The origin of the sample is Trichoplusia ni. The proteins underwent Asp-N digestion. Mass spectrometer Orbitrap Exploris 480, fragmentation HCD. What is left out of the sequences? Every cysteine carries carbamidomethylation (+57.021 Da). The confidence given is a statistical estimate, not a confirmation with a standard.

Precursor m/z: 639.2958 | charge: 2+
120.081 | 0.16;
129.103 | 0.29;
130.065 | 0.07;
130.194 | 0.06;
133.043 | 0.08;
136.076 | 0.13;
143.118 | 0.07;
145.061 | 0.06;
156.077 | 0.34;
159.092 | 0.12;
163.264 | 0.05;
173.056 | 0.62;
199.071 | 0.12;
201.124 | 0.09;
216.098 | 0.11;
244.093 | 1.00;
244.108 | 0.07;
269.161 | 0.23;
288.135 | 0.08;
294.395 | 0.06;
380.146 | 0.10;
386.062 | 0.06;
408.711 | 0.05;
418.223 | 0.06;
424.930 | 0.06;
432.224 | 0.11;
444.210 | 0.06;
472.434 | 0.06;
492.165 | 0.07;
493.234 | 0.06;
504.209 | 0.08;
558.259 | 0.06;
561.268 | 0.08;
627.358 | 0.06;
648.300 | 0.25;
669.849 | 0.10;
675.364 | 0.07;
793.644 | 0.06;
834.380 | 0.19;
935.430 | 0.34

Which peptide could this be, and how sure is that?
DGAVTWSEYLH
Match confidence: 0.99
Alternatives: n/a

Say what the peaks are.
136.076 -> imm Y, 145.061 -> a2, 156.077 -> y1, 159.092 -> imm W, 173.056 -> b2, 201.124 -> int(VT), 216.098 -> a3, 244.093 -> b3, 269.161 -> y2, 288.135 -> int(TW), 380.146 -> int(SEY), 432.224 -> y3, 444.210 -> b5, 493.234 -> int(SEYL), 504.209 -> int(TWSE), 561.268 -> y4, 648.300 -> y5, 834.380 -> y6, 935.430 -> y7